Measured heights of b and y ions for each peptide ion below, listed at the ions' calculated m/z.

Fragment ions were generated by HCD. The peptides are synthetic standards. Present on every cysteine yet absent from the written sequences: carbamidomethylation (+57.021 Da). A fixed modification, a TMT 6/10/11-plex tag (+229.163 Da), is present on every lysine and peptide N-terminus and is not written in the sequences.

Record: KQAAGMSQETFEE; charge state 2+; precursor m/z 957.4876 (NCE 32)
148.060, 2 <y1>
424.171, 4 <y3>
523.315, 17 <b6^2+>
525.219, 2 <y4>
566.831, 17 <b7^2+>
587.428, 12 <b1>
630.860, 37 <b8^2+>
695.382, 100 <b9^2+>
715.487, 7 <b2>
745.906, 80 <b10^2+>
786.524, 10 <b3>
819.440, 24 <b11^2+>
857.561, 11 <b4>
883.961, 31 <b12^2+>
914.582, 9 <b5>
1045.623, 12 <b6>
1132.655, 7 <b7>
1260.714, 5 <b8>
1389.756, 7 <b9>
1490.804, 2 <b10>

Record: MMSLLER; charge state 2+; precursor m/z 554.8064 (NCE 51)
175.119, 100 <y1>
304.162, 8 <y2>
361.211, 46 <b1>
417.246, 5 <y3>
492.251, 39 <b2>
530.330, 2 <y4>
579.283, 48 <b3>
617.362, 3 <y5>
692.367, 6 <b4>
748.402, 1 <y6>

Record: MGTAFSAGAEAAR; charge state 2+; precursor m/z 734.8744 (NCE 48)
175.119, 100 <y1>
246.156, 12 <y2>
317.193, 40 <y3>
361.211, 28 <b1>
418.232, 22 <b2>
446.236, 3 <y4>
517.273, 3 <y5>
519.280, 31 <b3>
574.294, 6 <y6>
590.317, 44 <b4>
645.331, 6 <y7>
732.363, 5 <y8>
737.385, 20 <b5>
824.417, 13 <b6>
879.432, 3 <y9>
895.455, 5 <b7>
950.469, 3 <y10>
952.476, 11 <b8>
1023.513, 3 <b9>
1108.538, 3 <y12>
1152.556, 1 <b10>

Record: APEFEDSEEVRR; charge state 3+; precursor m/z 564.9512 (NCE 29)
175.119, 16 <y1>
215.648, 14 <y3^2+>
280.169, 14 <y4^2+>
301.207, 15 <b1>
344.690, 2 <y5^2+>
388.206, 100 <y6^2+>
445.720, 27 <y7^2+>
510.241, 4 <y8^2+>
527.303, 27 <b3>
583.775, 28 <y9^2+>
674.371, 14 <b4>
696.823, 27 <y11^2+>
759.867, 31 <b11^2+>
775.406, 4 <y6>
803.414, 14 <b5>
918.441, 43 <b6>
1134.515, 4 <b8>
1263.558, 6 <b9>

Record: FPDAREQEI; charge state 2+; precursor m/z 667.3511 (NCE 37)
132.102, 4 <y1>
377.239, 55 <b1>
408.732, 8 <b5^2+>
473.253, 3 <b6^2+>
474.291, 3 <b2>
537.282, 4 <b7^2+>
589.318, 74 <b3>
601.804, 8 <b8^2+>
660.355, 8 <b4>
674.347, 2 <y5>
745.384, 100 <y6>
860.411, 4 <y7>
957.464, 37 <y8>

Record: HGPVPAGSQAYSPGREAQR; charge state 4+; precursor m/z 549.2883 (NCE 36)
175.119, 20 <y1>
184.118, 4 <b1^2+>
212.629, 13 <b2^2+>
261.155, 15 <b3^2+>
310.690, 25 <b4^2+>
367.229, 19 <b1>
374.215, 5 <y3>
407.220, 4 <y7^2+>
423.245, 5 <b7^2+>
424.251, 70 <b2>
450.736, 4 <y8^2+>
521.303, 3 <b3>
525.594, 16 <y15^3+>
532.268, 13 <y9^2+>
567.786, 22 <y10^2+>
620.372, 63 <b4>
631.815, 10 <y11^2+>
675.331, 15 <y12^2+>
703.842, 71 <y13^2+>
739.361, 61 <y14^2+>
787.887, 100 <y15^2+>
813.433, 4 <y7>
837.421, 3 <y16^2+>

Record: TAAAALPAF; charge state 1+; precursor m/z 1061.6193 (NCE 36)
237.123, 1 <y2>
331.218, 11 <b1>
334.176, 4 <y3>
402.255, 19 <b2>
473.292, 37 <b3>
544.329, 90 <b4>
615.366, 100 <b5>
728.450, 19 <b6>

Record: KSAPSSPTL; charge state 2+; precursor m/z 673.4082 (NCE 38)
132.102, 2 <y1>
233.150, 27 <y2>
330.202, 61 <y3>
417.234, 9 <y4>
421.779, 10 <b4^2+>
465.295, 53 <b5^2+>
508.811, 100 <b6^2+>
557.337, 6 <b7^2+>
587.428, 15 <b1>
601.319, 9 <y6>
607.861, 41 <b8^2+>
672.356, 1 <y7>
674.460, 15 <b2>
745.497, 29 <b3>
842.550, 1 <b4>
929.582, 14 <b5>
1016.614, 27 <b6>

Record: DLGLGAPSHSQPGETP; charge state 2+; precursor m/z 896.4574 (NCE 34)
116.071, 6 <y1>
217.118, 10 <y2>
345.197, 31 <b1>
403.182, 3 <y4>
458.281, 14 <b2>
500.235, 44 <y5>
515.303, 18 <b3>
539.298, 31 <b9^2+>
582.814, 47 <b10^2+>
628.294, 2 <y6>
628.387, 22 <b4>
646.843, 60 <b11^2+>
685.408, 45 <b5>
695.370, 4 <b12^2+>
723.881, 11 <b13^2+>
756.445, 100 <b6>
788.402, 23 <b14^2+>
838.926, 13 <b15^2+>
852.385, 2 <y8>
853.498, 4 <b7>
940.530, 31 <b8>
1036.469, 3 <y10>
1077.589, 16 <b9>
1107.506, 1 <y11>
1164.621, 13 <b10>
1292.680, 23 <b11>